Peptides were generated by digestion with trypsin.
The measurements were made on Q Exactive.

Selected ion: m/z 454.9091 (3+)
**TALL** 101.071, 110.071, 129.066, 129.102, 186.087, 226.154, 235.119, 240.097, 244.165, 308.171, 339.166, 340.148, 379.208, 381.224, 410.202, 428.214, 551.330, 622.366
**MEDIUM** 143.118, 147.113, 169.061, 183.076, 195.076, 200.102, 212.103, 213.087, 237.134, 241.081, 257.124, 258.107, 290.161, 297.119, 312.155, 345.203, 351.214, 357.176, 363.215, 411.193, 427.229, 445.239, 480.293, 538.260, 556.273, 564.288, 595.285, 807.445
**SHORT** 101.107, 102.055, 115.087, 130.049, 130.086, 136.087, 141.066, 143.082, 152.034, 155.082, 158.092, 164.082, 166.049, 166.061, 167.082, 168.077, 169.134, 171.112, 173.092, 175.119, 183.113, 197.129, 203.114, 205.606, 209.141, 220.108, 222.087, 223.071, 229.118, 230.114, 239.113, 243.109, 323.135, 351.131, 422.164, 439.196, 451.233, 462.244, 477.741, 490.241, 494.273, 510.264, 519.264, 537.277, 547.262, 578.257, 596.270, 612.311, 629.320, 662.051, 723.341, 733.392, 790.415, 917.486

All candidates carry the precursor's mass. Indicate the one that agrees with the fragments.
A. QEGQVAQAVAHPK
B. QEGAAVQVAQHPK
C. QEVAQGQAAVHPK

C, which is QEVAQGQAAVHPK. Matched b and y ions: 6 for A, 6 for B and 11 for C.

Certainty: 99%
Peak labels: 101.07 a1, 101.11 Imm-K, 102.06 Imm-E, 110.07 Imm-H, 115.09 int(AA-CO), 129.10 y1-H2O, 130.09 y1-NH3, 143.08 int(AA), 143.12 int(VA-CO), 147.11 y1, 158.09 int(QG-CO), 171.11 int(VA), 186.09 int(QG), 200.10 int(AQ), 209.14 int(VH-CO), 226.15 y2-H2O, 229.12 int(EV), 230.11 a2, 235.12 int(HP), 237.13 int(VH), 240.10 b2-H2O, 241.08 b2-NH3, 244.17 y2, 257.12 int(AQG), 258.11 b2, 308.17 int(AVH), 339.17 b3-H2O, 340.15 b3-NH3, 357.18 b3, 363.22 y3-H2O, 379.21 int(AAVH), 381.22 y3, 410.20 b4-H2O, 428.21 b4, 480.29 y4, 538.26 b5-H2O, 551.33 y5, 556.27 b5, 595.29 b6-H2O, 596.27 b6-NH3, 622.37 y6, 723.34 b7-H2O, 733.39 y7-NH3, 790.42 y8-NH3, 807.45 y8